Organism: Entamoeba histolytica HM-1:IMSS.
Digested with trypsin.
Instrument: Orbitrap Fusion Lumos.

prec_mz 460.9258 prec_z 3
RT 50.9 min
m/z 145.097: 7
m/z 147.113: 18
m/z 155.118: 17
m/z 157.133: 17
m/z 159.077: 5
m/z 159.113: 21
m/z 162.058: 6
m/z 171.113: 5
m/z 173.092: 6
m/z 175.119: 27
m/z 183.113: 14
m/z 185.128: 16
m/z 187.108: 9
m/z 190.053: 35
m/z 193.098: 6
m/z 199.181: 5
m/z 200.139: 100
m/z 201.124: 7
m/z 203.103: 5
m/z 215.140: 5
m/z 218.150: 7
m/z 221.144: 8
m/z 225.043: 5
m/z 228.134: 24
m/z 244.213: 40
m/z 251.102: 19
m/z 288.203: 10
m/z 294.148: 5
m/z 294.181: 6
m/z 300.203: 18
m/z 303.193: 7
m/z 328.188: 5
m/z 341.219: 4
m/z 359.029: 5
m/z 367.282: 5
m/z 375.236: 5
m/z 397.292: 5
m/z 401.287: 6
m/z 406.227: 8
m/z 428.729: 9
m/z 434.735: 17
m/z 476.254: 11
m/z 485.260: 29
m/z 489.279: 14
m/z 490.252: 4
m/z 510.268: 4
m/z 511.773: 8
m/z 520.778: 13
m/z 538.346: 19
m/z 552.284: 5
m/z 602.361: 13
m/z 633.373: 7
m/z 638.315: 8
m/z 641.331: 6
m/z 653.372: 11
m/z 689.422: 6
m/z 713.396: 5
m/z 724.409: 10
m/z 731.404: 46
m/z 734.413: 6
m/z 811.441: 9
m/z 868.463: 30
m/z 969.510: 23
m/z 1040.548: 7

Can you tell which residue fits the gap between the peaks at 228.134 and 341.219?
The peaks are 113.085 apart, matching leucine or isoleucine (L/I) with residue mass 113.084.

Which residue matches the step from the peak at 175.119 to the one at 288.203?
Peak-to-peak difference 113.084; matches leucine or isoleucine (L/I), residue mass 113.084.

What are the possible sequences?
NILATGSADHIIR (99%)

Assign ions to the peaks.
ion	m/z
internal AT-CO	145.097
internal LA-CO	157.133
internal TG	159.077
internal AT	173.092
y1	175.119
internal LA	185.128
a2	200.139
b2	228.134
y2	288.203
b3	341.219
y3	401.287
y7 2+	406.227
y8 2+	434.735
y9-H2O 2+	476.254
y9 2+	485.260
y10-H2O 2+	511.773
y10 2+	520.778
y4	538.346
y5	653.372
y6	724.409
y7	811.441
y8	868.463
y9	969.510
y10	1040.548

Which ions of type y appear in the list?
y1, y2, y3, y4, y5, y6, y7, y8, y9 and y10.

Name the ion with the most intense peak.
m/z 200.139 is assigned as a2, that is, the first 2 residues (NI), charge 1+, minus CO.